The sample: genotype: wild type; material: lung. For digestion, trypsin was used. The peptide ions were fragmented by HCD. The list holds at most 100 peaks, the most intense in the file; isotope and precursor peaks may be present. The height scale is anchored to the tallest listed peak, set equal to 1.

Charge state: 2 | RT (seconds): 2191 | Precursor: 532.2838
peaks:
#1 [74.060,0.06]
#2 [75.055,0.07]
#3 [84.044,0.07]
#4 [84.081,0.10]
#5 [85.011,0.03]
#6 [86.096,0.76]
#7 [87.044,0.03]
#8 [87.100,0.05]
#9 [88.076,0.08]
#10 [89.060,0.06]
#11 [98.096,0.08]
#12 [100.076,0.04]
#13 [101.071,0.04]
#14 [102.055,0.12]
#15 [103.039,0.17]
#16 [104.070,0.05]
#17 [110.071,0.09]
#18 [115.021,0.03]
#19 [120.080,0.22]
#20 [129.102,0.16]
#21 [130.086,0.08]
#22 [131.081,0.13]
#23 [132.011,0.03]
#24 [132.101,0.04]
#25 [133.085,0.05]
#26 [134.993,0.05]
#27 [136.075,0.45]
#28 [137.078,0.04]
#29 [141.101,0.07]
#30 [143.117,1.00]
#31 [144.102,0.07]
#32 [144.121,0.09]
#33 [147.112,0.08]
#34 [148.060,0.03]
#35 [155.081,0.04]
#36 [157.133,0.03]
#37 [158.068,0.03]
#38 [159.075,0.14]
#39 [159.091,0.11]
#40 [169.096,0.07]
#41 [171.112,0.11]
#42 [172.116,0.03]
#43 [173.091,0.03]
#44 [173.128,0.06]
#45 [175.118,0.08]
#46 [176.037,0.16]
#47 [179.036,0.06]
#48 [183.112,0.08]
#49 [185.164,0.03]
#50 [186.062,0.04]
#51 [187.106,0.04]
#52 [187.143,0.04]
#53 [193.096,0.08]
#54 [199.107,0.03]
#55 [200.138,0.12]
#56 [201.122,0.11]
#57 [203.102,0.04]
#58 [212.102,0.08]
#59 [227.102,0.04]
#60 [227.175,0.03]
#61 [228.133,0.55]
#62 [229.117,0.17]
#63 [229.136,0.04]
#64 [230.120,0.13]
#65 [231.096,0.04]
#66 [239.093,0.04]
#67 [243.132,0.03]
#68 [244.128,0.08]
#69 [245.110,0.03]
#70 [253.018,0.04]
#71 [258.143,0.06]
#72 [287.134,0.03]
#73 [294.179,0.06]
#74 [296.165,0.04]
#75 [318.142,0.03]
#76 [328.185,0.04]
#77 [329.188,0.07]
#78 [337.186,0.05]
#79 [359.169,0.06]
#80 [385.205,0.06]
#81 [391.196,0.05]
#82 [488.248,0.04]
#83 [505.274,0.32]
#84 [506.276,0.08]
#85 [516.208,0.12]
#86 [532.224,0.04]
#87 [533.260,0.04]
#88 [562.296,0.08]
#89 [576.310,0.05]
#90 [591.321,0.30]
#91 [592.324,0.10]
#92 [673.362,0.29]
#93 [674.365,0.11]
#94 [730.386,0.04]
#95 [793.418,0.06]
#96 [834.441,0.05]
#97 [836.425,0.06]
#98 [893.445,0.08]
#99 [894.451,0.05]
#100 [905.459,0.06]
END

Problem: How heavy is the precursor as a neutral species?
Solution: That works out to 1062.553 Da: (m/z − 1.00728) × 2.

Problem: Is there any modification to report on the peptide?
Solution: Yes (carbamidomethylation on the N-terminus).

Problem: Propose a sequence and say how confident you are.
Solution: {"[Carbamidomethyl]-IGYPAPNFK": "85%"}

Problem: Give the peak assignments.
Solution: immonium K-NH3 at 84.081; immonium L/I at 86.096; immonium L/I isotope at 87.100; immonium F at 120.080; y1-H2O at 129.102; y1-NH3 at 130.086; immonium Y at 136.075; immonium Y isotope at 137.078; PA-CO internal at 141.101; a1 at 143.117; a1 isotope at 144.121; y1 at 147.112; PA internal at 169.096; b1 at 171.112; b1 isotope at 172.116; a2 at 200.138; PN internal at 212.102; b2 at 228.133; b2 isotope at 229.136; y2 at 294.179; GYP internal at 318.142; y6 2+ at 337.186; PNF internal at 359.169; b3 at 391.196; b4 at 488.248; y4 at 505.274; y4 isotope at 506.276; y5 at 576.310; y6 at 673.362; y6 isotope at 674.365; y7 at 836.425; y8 at 893.445; y8 isotope at 894.451

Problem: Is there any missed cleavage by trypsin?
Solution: None present.